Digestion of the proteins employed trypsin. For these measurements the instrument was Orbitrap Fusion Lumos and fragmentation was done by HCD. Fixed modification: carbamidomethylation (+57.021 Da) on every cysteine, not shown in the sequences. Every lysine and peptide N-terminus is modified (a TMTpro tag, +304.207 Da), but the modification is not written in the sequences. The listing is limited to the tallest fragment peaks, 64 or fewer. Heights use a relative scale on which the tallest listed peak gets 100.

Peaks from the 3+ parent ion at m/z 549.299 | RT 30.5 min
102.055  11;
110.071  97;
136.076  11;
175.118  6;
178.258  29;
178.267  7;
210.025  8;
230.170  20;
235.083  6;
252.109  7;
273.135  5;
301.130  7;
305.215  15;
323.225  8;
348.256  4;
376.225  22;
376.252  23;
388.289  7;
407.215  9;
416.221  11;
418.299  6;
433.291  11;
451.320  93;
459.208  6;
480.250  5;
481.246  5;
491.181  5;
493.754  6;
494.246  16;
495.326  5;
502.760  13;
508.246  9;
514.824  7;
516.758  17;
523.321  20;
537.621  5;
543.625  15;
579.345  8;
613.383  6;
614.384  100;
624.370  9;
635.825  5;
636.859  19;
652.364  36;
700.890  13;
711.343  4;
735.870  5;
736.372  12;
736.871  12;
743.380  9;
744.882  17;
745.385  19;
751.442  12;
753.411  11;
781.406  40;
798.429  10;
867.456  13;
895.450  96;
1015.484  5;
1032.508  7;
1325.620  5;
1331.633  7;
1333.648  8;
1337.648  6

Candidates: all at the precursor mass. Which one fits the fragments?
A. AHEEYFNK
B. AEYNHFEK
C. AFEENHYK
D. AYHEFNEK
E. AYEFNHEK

Candidate C, AFEENHYK. In terms of matched b and y ions, the counts are 3 for A, 3 for B, 12 for C, 3 for D and 3 for E.

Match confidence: 99%
What each peak is:
102.055 imm. E
110.071 imm. H
136.076 imm. Y
252.109 NH internal
273.135 HY-CO internal
301.130 HY internal
305.215 cleaved tag
348.256 a1
376.225 y3++
376.252 b1
451.320 y1
495.326 a2
508.246 b6-NH3++
516.758 b6++
523.321 b2
543.625 precursor-NH3+++
614.384 y2
624.370 a3
635.825 y7++
652.364 b3
751.442 y3
753.411 a4
781.406 b4
867.456 a5
895.450 b5
1015.484 b6-NH3
1032.508 b6